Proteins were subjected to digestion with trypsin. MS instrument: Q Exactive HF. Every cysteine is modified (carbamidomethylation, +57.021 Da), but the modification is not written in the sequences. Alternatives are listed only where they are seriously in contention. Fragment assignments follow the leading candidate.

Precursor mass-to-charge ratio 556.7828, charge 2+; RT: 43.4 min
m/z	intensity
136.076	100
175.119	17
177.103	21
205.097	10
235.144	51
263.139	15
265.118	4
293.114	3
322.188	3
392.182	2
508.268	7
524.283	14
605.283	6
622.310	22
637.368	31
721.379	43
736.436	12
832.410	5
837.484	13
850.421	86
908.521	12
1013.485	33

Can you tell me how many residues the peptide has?
8 amino acid residues.

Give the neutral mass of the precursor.
Evaluating 2 × (m/z − 1.00728) gives 1111.551 Da.

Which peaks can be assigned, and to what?
175.119 [y1 +R], 322.188 [y2 +F], 508.268 [y3 +W], 622.310 [y4 +N], 721.379 [y5 +V], 850.421 [y6 +Q(+0.98)], 1013.485 [y7 +Y], 263.139 [b2 +VY], 392.182 [b3 +Q(+0.98)], 235.144 [a2], 265.118 [internal-YQ(+0.98)-CO], 293.114 [internal-YQ(+0.98)], 136.076 [imm Y]

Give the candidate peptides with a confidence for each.
VYQ(+0.98)VNWFR (0.99)

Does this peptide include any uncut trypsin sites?
No missed sites.

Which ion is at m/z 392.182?
m/z 392.182 is due to b3, that is, the first 3 residues (VYQ), charge 1+.

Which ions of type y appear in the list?
y1, y2, y3, y4, y5, y6 and y7.